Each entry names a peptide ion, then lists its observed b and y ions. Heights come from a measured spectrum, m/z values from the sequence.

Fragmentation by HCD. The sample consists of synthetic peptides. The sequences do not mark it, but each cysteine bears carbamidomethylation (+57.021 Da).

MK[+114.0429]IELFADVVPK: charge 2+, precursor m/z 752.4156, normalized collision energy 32
147.113 | 17.00 "y1"
244.166 | 100.00 "y2"
343.234 | 11.00 "y3"
374.186 | 25.00 "b2"
442.302 | 9.00 "y4"
487.270 | 26.00 "b3"
557.329 | 5.00 "y5"
616.312 | 9.00 "b4"
628.366 | 8.00 "y6"
686.895 | 7.00 "y11^2"
729.396 | 15.00 "b5"
775.435 | 18.01 "y7"
876.465 | 9.00 "b6"
888.519 | 14.00 "y8"
1017.562 | 36.01 "y9"
1062.529 | 18.01 "b8"
1130.646 | 58.98 "y10"
1161.597 | 15.00 "b9"
1260.666 | 12.00 "b10"

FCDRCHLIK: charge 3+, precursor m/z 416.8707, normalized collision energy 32
147.113 | 100.00 "y1"
255.674 | 2.00 "y4^2"
260.197 | 56.01 "y2"
308.106 | 6.00 "b2"
373.281 | 15.00 "y3"
413.739 | 15.00 "y6^2"
423.133 | 2.00 "b3"
438.666 | 56.01 "b6^2"
471.253 | 26.00 "y7^2"
495.208 | 13.00 "b7^2"
510.340 | 4.00 "y4"
551.268 | 75.98 "y8^2"
579.234 | 4.00 "b4"
670.370 | 2.00 "y5"
739.265 | 7.00 "b5"
876.324 | 30.00 "b6"
989.408 | 3.00 "b7"

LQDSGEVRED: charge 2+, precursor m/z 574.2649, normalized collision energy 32
134.045 | 2.00 "y1"
242.150 | 23.00 "b2"
357.177 | 7.00 "b3"
419.188 | 6.00 "y3"
517.723 | 3.00 "y9^2"
518.257 | 14.00 "y4"
647.299 | 4.00 "y5"
704.321 | 15.00 "y6"
791.353 | 38.99 "y7"
906.380 | 100.00 "y8"
1034.438 | 6.00 "y9"

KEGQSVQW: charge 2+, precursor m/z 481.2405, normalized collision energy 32
205.097 | 100.00 "y1"
258.145 | 9.00 "b2"
265.632 | 5.00 "b5^2"
333.156 | 17.00 "y2"
443.225 | 21.00 "b4"
530.257 | 56.01 "b5"
629.325 | 77.98 "b6"
704.336 | 4.00 "y6"
757.384 | 60.99 "b7"

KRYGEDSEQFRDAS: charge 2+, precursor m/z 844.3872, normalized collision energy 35
177.087 | 1.00 "y2"
285.203 | 17.00 "b2"
448.215 | 5.00 "y4"
483.220 | 3.00 "b8^2"
505.288 | 1.00 "b4"
547.249 | 5.00 "b9^2"
595.283 | 7.00 "y5"
620.783 | 4.00 "b10^2"
634.331 | 12.00 "b5"
698.834 | 26.00 "b11^2"
723.342 | 17.00 "y6"
749.358 | 89.01 "b6"
756.347 | 100.00 "b12^2"
780.340 | 20.00 "y13^2"
791.866 | 24.00 "b13^2"
836.390 | 64.01 "b7"
852.385 | 7.00 "y7"
939.417 | 73.00 "y8"
965.432 | 15.00 "b8"
1054.444 | 10.00 "y9"
1093.491 | 6.00 "b9"
1183.486 | 2.00 "y10"
1240.508 | 11.00 "y11"
1403.571 | 14.00 "y12"

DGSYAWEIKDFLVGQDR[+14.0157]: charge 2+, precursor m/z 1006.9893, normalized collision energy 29
189.135 | 32.01 "y1"
260.088 | 7.00 "b3"
423.151 | 7.00 "b4"
489.242 | 37.99 "y4"
494.188 | 28.00 "b5"
588.310 | 20.00 "y5"
680.267 | 18.01 "b6"
701.394 | 10.00 "y6"
760.399 | 50.00 "y12^2"
795.917 | 34.01 "y13^2"
809.310 | 26.00 "b7"
848.462 | 34.01 "y7"
877.449 | 18.99 "y14^2"
920.965 | 6.00 "y15^2"
922.394 | 12.00 "b8"
949.476 | 66.02 "y16^2"
963.489 | 66.99 "y8"
1091.584 | 100.00 "y9"
1165.516 | 10.00 "b10"
1204.668 | 70.02 "y10"
1333.711 | 64.01 "y11"
1519.790 | 38.99 "y12"
1824.844 | 7.00 "b16"

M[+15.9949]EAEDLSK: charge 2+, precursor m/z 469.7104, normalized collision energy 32
147.113 | 49.00 "y1"
234.145 | 58.98 "y2"
277.085 | 23.00 "b2"
331.671 | 1.00 "y6^2"
347.229 | 50.98 "y3"
348.122 | 16.00 "b3"
462.256 | 35.01 "y4"
477.165 | 1.00 "b4"
591.298 | 37.99 "y5"
592.192 | 7.00 "b5"
662.336 | 100.00 "y6"
791.378 | 27.00 "y7"